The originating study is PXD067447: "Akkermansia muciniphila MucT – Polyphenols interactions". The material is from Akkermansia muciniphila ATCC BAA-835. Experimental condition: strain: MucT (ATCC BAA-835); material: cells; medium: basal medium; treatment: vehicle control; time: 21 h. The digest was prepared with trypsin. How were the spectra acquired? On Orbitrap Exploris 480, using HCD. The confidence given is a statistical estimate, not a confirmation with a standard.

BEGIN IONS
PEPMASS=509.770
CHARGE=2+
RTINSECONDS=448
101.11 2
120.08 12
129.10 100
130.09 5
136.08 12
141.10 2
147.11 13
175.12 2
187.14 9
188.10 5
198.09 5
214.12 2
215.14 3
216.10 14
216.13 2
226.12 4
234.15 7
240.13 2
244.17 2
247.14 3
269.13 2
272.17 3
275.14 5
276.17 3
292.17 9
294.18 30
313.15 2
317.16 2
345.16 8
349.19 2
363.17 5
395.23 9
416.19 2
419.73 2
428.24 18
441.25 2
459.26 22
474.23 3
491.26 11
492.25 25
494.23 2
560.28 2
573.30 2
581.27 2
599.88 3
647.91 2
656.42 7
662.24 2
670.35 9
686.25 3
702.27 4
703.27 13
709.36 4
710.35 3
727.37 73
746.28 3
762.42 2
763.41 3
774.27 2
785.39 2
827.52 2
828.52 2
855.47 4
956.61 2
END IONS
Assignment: YKGPNPQSK
Estimated probability: 99%
Calculated monoisotopic mass: 1017.5243 Da
Share of listed intensity explained: 57%
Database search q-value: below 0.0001
Protein: Metal dependent phosphohydrolase (Amuc_0264, B2UMF8)
Taxon: Akkermansia muciniphila
Residues the ladder does not order: P6-Q7
Ions assigned: 101.11 imm. K; 129.10 y1-H2O; 130.09 y1-NH3; 136.08 imm. Y; 147.11 y1; 216.13 y2-H2O; 234.15 y2; 269.13 int GPN; 275.14 b2-NH3; 292.17 b2; 313.15 int PQS; 419.73 y8-NH3++; 428.24 y8++; 441.25 y4-H2O; 459.26 y4; 560.28 b5; 573.30 y5; 670.35 y6; 709.36 y7-H2O; 727.37 y7; 785.39 b7; 855.47 y8